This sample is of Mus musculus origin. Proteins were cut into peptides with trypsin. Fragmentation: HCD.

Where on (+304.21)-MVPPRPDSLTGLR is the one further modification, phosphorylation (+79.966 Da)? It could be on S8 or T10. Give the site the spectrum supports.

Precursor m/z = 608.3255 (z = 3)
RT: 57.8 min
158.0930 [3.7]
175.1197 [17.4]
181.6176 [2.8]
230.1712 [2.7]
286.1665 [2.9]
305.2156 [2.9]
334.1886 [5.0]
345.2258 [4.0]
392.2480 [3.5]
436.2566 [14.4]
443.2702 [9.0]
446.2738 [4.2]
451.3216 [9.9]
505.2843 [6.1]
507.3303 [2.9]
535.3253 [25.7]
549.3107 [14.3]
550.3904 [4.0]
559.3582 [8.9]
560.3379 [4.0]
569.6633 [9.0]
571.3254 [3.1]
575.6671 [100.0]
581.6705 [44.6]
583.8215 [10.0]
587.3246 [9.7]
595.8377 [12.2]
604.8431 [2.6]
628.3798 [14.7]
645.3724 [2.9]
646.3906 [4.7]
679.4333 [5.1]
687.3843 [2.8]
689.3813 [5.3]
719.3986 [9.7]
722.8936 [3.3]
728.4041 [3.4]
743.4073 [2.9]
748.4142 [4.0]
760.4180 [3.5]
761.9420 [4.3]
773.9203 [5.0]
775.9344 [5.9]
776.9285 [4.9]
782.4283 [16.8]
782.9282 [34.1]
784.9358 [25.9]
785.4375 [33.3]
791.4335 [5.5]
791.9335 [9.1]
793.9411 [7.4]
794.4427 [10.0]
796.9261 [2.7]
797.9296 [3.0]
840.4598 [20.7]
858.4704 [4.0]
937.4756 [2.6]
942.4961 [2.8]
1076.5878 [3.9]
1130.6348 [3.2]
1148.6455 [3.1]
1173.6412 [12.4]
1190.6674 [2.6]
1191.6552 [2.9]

The location is S8: (+304.21)-MVPPRPDS(+79.97)LTGLR. A modification at S8 accounts for y4 at 446.2738 and y5 at 559.3582, whereas one at T10 does not.

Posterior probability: 99%
Fragment matches: [(158.0930, "y1-NH3"), (175.1197, "y1"), (305.2156, "tag ion"), (345.2258, "y3"), (436.2566, "b1"), (443.2702, "b5^2"), (446.2738, "y4"), (507.3303, "a2"), (535.3253, "b2"), (549.3107, "b7^2"), (559.3582, "y5"), (575.6671, "p-H3PO4^3"), (583.8215, "b8-H3PO4^2"), (595.8377, "y11-H3PO4^2"), (628.3798, "y6-H3PO4"), (645.3724, "y12-H3PO4^2"), (719.3986, "b11-H3PO4^2"), (743.4073, "y7-H3PO4"), (775.9344, "b12-H3PO4^2"), (840.4598, "y8-H3PO4"), (1190.6674, "y11-H3PO4")]